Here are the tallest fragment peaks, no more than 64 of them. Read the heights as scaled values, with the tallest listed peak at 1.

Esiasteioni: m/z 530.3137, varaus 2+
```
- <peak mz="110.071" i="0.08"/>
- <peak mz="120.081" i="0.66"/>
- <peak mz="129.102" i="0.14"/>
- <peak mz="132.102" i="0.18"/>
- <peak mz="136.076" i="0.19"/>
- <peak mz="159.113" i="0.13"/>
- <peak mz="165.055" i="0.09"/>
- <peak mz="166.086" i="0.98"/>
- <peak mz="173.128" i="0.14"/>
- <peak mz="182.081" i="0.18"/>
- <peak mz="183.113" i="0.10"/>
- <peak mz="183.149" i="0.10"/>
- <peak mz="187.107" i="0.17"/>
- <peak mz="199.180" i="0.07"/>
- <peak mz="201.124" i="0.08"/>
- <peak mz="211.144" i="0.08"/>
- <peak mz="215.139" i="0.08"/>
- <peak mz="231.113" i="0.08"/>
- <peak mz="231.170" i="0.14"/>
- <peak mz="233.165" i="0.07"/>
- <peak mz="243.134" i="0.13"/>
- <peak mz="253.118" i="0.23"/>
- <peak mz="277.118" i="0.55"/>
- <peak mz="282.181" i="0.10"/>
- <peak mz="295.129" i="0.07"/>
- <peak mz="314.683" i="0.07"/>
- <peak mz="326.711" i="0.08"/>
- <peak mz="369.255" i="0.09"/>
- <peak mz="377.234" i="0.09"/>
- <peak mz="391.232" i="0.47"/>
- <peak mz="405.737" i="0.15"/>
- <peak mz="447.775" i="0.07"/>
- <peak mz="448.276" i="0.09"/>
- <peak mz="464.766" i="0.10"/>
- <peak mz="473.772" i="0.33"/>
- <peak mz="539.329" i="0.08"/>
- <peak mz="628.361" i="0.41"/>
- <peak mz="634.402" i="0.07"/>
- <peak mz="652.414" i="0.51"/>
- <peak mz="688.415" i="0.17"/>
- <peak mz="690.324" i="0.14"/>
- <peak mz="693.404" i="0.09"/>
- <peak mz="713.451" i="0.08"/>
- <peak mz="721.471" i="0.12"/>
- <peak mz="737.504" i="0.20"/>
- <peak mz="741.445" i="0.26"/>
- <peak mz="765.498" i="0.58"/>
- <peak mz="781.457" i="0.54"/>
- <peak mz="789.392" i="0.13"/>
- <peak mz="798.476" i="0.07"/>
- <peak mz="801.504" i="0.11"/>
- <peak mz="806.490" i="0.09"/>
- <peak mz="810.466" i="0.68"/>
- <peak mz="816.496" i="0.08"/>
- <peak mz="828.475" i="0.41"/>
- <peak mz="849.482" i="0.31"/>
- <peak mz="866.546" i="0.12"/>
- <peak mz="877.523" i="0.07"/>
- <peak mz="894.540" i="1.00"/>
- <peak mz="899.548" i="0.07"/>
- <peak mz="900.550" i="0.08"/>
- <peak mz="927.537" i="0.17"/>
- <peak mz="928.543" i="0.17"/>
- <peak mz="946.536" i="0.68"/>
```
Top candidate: LPARLTLEF - 99%
PTMs: none; Molecular formula: C50H82N12O13; Precursor mass error: +0.4 ppm; Bond coverage: 6 of 8; Protein match: Ubiquitin-like modifier-activating enzyme ATG7 (ATG7, O95352); Location: 59-67; Species: Homo sapiens; Precursor neutral mass: 1058.613 Da; Order not fixed by the main ion series: R4-T6
Interpreted peaks:
mz,ion
166.086,y1
295.129,y2
849.482,y7
946.536,y8
473.772,y8^2+
211.144,b2
282.181,b3
652.414,b6
326.711,b6^2+
765.498,b7
894.540,b8
447.775,b8^2+
277.118,y2-H2O
464.766,y8-H2O^2+
634.402,b6-H2O
183.149,a2
737.504,a7
866.546,a8
215.139,internal LT
243.134,internal LE
539.329,internal PARLT
120.081,imm(F)

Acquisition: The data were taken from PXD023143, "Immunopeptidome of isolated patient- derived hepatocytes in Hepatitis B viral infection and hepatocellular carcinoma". The sample was taken from Homo sapiens. Conditions of this sample: extract: HLA-I bound peptides (immunoprecipitation). Take into account that no protease digestion was applied to these peptides. Mass spectrometer Orbitrap Fusion Lumos, fragmentation HCD.